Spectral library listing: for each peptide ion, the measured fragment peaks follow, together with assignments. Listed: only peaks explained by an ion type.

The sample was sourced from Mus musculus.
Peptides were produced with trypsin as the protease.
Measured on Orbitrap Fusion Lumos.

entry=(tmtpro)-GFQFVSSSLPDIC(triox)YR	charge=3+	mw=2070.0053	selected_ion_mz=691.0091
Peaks
120.081(47) (imm F)
136.075(9) (imm Y)
158.092(4) (y1-NH3)
175.119(80) (y1)
187.107(4) (int VS)
213.087(6) (int PD)
305.214(8) (intact tag)
321.155(4) (y2-NH3)
326.171(7) (int LPD)
338.182(87) (y2)
362.235(12) (b1)
481.309(4) (a2)
489.176(10) (y3)
509.304(26) (b2)
609.367(8) (a3)
637.362(100) (b3)
756.435(14) (a4)
784.430(73) (b4)
814.338(17) (y6)
855.503(2) (a5)
883.497(12) (b5)
970.529(8) (b6)
1126.582(7) (b8-H2O)
Est. probability: 0.90

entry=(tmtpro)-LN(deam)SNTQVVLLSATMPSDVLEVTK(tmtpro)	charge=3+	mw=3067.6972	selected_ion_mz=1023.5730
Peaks
185.164(2) (int VL-CO)
201.123(2) (int LS)
213.159(3) (int VL)
228.134(3) (int QV)
230.113(6) (int TQ)
282.108(2) (int PSD-H2O)
300.118(13) (int PSD)
305.214(8) (intact tag)
399.187(7) (int PSDV)
418.298(7) (b1)
451.319(23) (y1)
512.270(3) (int PSDVL)
533.324(11) (b2)
552.367(23) (y2)
620.356(5) (b3)
641.313(4) (int PSDVLE)
651.435(17) (y3)
734.399(22) (b4)
780.477(11) (y4)
817.436(38) (b5-H2O)
835.447(38) (b5)
893.561(8) (y5)
935.508(2) (a6)
945.490(43) (b6-H2O)
963.505(67) (b6)
992.627(4) (y6)
1034.579(4) (a7)
1045.549(7) (b7-NH3)
1062.573(100) (b7)
1143.626(3) (b8-H2O)
1161.641(46) (b8)
1274.725(18) (b9)
1291.740(22) (y9)
1387.804(3) (b10)
Est. probability: 0.99